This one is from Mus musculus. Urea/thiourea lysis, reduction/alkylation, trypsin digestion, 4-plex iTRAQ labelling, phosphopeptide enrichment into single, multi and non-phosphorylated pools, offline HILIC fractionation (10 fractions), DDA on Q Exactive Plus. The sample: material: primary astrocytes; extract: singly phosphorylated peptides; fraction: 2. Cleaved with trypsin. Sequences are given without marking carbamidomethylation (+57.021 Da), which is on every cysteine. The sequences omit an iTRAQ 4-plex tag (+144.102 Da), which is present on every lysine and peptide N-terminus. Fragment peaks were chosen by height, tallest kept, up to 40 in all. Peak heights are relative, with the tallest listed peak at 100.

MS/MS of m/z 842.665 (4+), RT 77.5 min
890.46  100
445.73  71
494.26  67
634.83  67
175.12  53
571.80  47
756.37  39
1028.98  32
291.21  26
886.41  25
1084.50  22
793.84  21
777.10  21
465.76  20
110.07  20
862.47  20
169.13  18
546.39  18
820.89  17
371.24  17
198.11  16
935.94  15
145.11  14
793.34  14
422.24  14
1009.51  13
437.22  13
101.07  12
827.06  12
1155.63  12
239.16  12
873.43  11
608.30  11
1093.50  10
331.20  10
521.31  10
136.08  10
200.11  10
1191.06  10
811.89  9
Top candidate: RPQYSNPPVQGEVMEGADNQGAGEQGRPVR
Confidence in the match: 0.90
Bonds covered: 10 of 29 | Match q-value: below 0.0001 | Source protein: Y-box-binding protein 1 (Ybx1, P62960) | Protein's organism: Mus musculus | Order not fixed by the main ion series: R1-N6, P8-Q10, G11-E12, G16-D18, N19-R27, P28-V29
Assigned peaks:
m/z 175.12: y1
m/z 371.24: y3
m/z 634.83: y12^2
m/z 756.37: y15^2
m/z 820.89: y16^2
m/z 886.41: y17^2
m/z 935.94: y18^2
m/z 1028.98: y20^2
m/z 1191.06: y23^2
m/z 890.46: b6
m/z 445.73: b6^2
m/z 494.26: b7^2
m/z 1009.51: y10-17
m/z 811.89: y16-18^2
m/z 1084.50: y21-17^2
m/z 873.43: b6-17
m/z 437.22: b6-17^2
m/z 862.47: a6
m/z 422.24: int PPVQ
m/z 608.30: int PPVQGE
m/z 101.07: imm(Q)
m/z 136.08: imm(Y)
m/z 145.11: cleaved tag